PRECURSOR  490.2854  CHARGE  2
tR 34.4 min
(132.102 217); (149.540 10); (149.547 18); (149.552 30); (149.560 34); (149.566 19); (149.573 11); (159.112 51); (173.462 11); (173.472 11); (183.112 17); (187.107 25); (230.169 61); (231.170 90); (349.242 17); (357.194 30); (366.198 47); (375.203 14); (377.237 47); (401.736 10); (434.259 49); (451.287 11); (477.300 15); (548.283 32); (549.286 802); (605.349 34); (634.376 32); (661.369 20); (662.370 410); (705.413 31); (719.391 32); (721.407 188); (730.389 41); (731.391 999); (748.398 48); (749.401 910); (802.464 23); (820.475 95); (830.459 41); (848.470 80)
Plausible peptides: {"[TMT6plex]-FGDLSVL": 0.99}
Chemical formula: C43[13C]4H75N8[15N]O13; Precursor error: -2.7 ppm; Matched intensity: 88%; Cleavages seen: 6 of 6; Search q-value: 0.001; Protein: ATP synthase subunit d, mitochondrial (CTHT_0014470, G0S1Q8); Protein positions: 167-173; Organism: Chaetomium thermophilum; Neutral mass: 978.556 Da; Stretches of unproven order: none
What each peak is:
132.102	y1
159.112	internal SV-CO
187.107	internal SV
230.169	whole tag
231.170	y2
349.242	a1
377.237	b1
434.259	b2
549.286	b3
634.376	a4
662.370	b4
721.407	a5
731.391	b5-H2O
749.401	b5
820.475	a6
830.459	b6-H2O
848.470	b6

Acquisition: The sample was prepared from Thermochaetoides thermophila. Experimental condition: strain: CGMCC 3.17990; material: mycelium; medium: CCM medium; time: 3 days growth; temperature: 30, 50 and 55 °C mixed in one TMT set; fraction: 5. Enzymatic digestion was performed using trypsin. Tandem mass spectra were obtained on Q Exactive Plus by means of HCD fragmentation.